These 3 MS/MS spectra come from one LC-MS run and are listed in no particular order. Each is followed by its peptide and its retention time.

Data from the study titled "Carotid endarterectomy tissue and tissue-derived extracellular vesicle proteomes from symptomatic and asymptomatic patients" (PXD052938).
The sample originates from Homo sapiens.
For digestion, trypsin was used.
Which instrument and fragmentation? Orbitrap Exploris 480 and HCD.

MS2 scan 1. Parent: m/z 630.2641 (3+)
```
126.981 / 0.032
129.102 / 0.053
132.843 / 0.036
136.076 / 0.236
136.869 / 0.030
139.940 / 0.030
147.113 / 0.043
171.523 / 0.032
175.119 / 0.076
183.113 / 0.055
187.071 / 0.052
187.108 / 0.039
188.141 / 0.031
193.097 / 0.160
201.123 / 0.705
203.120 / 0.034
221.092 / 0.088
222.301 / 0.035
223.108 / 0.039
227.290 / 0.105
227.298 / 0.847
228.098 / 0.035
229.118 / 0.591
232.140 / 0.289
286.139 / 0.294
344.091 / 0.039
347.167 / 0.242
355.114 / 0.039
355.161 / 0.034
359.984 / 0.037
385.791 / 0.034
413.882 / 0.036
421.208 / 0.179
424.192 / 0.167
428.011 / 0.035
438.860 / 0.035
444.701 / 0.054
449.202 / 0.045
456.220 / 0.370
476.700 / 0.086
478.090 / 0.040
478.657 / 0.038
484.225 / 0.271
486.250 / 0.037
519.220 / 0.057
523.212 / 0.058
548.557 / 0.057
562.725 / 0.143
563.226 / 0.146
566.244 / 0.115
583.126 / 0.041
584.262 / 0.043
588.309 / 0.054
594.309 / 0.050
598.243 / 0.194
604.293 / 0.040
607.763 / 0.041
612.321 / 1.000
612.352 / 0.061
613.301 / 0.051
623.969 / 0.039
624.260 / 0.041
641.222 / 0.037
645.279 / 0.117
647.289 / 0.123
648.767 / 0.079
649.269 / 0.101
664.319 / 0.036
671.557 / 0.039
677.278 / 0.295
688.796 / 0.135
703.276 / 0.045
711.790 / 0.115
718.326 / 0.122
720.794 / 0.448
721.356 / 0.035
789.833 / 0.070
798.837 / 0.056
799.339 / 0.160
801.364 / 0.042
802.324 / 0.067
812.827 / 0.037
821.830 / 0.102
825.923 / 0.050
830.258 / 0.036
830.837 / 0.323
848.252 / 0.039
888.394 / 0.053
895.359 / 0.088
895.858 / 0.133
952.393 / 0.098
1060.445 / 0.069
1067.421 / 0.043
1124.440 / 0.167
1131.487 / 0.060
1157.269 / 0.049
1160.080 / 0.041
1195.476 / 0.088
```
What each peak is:
175.119	y1 +R
232.140	y2 +G
347.167	y3 +N[Deamidated]
484.225	y4 +H
647.289	y5 +Y
718.326	y6 +A
952.393	y8 +SM[Oxidation]
476.700	y8^2
1067.421	y9 +D
1124.440	y10 +G
562.725	y10^2
1195.476	y11 +A
598.243	y11^2
648.767	y12^2 +T
677.278	y13^2 +G
720.794	y14^2 +S
802.324	y15^2 +Y
830.837	y16^2 +G
895.359	y17^2 +E
229.118	b2 +VE
286.139	b3 +G
449.202	b4 +Y
801.364	y7-64
888.394	y8-64
444.701	y8-64^2
1060.445	y10-64
1131.487	y11-64
566.244	y11-64^2
645.279	y13-64^2
688.796	y14-64^2
711.790	y14-18^2
798.837	y16-64^2
821.830	y16-18^2
201.123	a2
421.208	a4
624.260	precursor-18^3
187.071	int(EG)
193.097	int(GY-28)
221.092	int(GY)
136.076	imm(Y)
563.226	y10^2 isotope
649.269	y12^2 isotope
895.858	y17^2 isotope
Hits:
* VEGYSGTAGDSM[Oxidation]AYHN[Deamidated]GR | 0.99
Recorded at 16.7 min

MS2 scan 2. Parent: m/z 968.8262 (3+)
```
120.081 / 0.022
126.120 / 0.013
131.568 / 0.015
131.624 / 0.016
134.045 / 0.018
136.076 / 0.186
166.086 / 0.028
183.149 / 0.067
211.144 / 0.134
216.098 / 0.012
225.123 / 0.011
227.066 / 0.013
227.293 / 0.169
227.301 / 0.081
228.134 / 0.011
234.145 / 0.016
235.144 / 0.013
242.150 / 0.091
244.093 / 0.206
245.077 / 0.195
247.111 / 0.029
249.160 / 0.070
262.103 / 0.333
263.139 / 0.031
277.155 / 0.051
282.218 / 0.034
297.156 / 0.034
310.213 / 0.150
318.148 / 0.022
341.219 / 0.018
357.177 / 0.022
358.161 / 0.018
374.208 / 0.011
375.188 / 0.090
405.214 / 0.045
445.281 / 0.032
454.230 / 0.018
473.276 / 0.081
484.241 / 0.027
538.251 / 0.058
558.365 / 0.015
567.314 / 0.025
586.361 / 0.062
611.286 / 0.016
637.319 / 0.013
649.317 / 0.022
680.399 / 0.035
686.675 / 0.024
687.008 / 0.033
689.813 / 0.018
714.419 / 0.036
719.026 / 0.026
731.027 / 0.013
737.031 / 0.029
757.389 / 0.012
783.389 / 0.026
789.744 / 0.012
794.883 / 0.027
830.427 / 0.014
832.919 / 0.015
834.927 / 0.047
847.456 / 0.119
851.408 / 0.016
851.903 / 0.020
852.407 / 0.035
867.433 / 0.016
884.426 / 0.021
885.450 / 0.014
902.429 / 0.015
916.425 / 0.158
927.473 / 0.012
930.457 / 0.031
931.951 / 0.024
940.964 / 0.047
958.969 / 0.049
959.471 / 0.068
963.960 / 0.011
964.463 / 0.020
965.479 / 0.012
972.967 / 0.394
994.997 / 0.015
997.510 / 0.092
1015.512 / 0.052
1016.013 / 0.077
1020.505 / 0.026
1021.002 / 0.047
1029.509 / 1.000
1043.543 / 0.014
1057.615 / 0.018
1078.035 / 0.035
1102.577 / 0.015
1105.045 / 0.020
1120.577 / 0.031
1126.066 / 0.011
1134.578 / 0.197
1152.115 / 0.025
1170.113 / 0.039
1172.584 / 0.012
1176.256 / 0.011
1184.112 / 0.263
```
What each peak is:
134.045	y1 +D
262.103	y2 +Q
375.188	y3 +I
538.251	y4 +Y
637.319	y5 +V
847.456	y7 +PL
851.408	b7
689.813	b11^2
794.883	b13^2 +PL
851.903	b14^2 +N
916.425	b15^2 +E
972.967	b16^2 +L
1029.509	b17^2 +I
1078.035	b18^2 +P
1134.578	b19^2 +L
1184.112	b20^2 +V
244.093	y2-18
245.077	y2-17
357.177	y3-18
358.161	y3-17
830.427	y7-17
963.960	b16-18^2
964.463	b16-17^2
1020.505	b17-18^2
1021.002	b17-17^2
1126.066	b19-17^2
183.149	int(PL-28)
211.144	int(PL)
228.134	int(LN)
235.144	int(VY-28)
242.150	int(IQ)
249.160	int(YI-28)
263.139	int(VY)
277.155	int(YI)
310.213	int(PLV)
405.214	int(YIQ)
454.230	int(PLNE)
473.276	int(PLVY)
567.314	int(PLNEL)
586.361	int(PLVYI)
680.399	int(PLNELI)
714.419	int(PLVYIQ)
120.081	imm(F)
136.076	imm(Y)
852.407	b14^2 isotope
Hits:
* FRVVSM[Oxidation]DENFHPLNELIPLVYIQD | 0.98
Recorded at 74.6 min

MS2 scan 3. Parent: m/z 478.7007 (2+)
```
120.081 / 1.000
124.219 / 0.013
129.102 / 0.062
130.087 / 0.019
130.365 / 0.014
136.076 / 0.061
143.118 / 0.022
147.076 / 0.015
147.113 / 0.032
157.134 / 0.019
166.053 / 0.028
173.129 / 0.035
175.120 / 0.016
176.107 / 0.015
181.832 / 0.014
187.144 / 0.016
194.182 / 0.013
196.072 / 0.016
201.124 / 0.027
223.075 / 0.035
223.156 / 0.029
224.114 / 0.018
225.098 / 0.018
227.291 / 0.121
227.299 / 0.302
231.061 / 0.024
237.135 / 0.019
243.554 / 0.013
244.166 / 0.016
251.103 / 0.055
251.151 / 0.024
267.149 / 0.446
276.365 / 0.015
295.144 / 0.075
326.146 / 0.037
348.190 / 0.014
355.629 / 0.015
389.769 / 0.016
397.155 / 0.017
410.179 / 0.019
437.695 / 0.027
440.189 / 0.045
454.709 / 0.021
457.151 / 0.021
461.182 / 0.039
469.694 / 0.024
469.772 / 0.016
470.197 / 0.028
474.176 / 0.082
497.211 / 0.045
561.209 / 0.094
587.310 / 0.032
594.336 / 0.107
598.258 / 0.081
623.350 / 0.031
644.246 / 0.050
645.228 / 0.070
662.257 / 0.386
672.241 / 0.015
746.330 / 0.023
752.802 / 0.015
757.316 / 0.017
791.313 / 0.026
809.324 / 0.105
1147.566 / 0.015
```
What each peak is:
166.053	y1 +M[Oxidation]
223.075	y2 +G
474.176	y4 +HN
561.209	y5 +S
662.257	y6 +T
809.324	y7 +F
295.144	b2 +FF
410.179	y4-64
457.151	y4-17
497.211	y5-64
598.258	y6-64
644.246	y6-18
645.228	y6-17
791.313	y7-18
267.149	a2
469.694	precursor-18^2
225.098	int(SH)
326.146	int(TSH)
440.189	int(TSHN)
120.081	imm(F)
470.197	precursor-18^2 isotope
Hits:
* FFTSHNGM[Oxidation] | 0.99
Recorded at 15.0 min